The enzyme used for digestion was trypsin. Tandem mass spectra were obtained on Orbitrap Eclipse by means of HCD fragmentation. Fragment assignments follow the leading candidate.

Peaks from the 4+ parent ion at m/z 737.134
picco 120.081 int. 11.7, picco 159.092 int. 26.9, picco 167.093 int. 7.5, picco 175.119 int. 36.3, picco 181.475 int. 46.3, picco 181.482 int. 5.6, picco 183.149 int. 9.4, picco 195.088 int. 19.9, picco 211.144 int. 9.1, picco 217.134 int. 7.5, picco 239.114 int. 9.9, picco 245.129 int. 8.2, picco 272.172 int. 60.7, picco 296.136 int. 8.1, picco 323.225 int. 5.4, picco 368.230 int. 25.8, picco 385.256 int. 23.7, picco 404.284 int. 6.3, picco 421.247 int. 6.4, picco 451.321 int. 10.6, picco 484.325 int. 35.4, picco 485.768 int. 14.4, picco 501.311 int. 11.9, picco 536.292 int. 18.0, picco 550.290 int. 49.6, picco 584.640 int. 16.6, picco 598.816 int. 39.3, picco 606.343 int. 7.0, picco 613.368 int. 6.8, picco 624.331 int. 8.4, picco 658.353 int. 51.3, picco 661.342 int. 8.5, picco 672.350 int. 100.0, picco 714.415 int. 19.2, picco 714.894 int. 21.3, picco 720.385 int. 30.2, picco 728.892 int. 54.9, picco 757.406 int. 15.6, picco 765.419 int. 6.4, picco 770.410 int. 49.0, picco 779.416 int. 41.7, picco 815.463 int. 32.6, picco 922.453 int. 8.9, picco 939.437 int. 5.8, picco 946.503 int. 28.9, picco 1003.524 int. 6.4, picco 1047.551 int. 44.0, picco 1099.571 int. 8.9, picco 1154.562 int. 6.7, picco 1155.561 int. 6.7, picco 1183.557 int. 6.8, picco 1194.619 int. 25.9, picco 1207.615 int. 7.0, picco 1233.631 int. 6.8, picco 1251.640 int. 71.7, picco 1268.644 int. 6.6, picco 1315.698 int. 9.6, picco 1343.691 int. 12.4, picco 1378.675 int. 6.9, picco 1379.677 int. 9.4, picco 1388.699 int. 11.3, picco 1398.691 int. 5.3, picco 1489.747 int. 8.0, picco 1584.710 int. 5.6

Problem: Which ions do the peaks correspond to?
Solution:
m/z 672.350: b9++
m/z 1251.640: y11+
m/z 728.892: b10++
m/z 550.290: b7++
m/z 770.410: b11-H2O++
m/z 1047.551: y9+
m/z 779.416: b11++
m/z 598.816: b8++
m/z 175.119: y1+
m/z 484.325: y4+
m/z 815.463: y7+
m/z 720.385: b10-NH3++
m/z 946.503: y8+
m/z 1194.619: y10+
m/z 368.230: y3-NH3+
m/z 385.256: y3+
m/z 195.088: int. HG
m/z 714.415: y6+
m/z 584.640: b13+++
m/z 485.768: b6++
m/z 1343.691: b9+
m/z 501.311: b2-NH3+
m/z 120.081: immonium F
m/z 1388.699: y12+
m/z 239.114: int. TH
m/z 1315.698: a9+
m/z 183.149: int. PL-CO
m/z 211.144: int. PL
m/z 1099.571: b7+
m/z 245.129: int. PF
m/z 296.136: int. THG
m/z 1489.747: y13+
m/z 167.093: int. HG-CO
m/z 217.134: int. PF-CO
m/z 1233.631: y11-H2O+
m/z 613.368: y5+
m/z 421.247: b5++

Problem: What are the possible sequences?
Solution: [+304.2071]-GRPPEEEPFITHGFTMTTEVPLR
Estimated probability: 99%

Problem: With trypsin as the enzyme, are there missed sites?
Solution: No missed sites.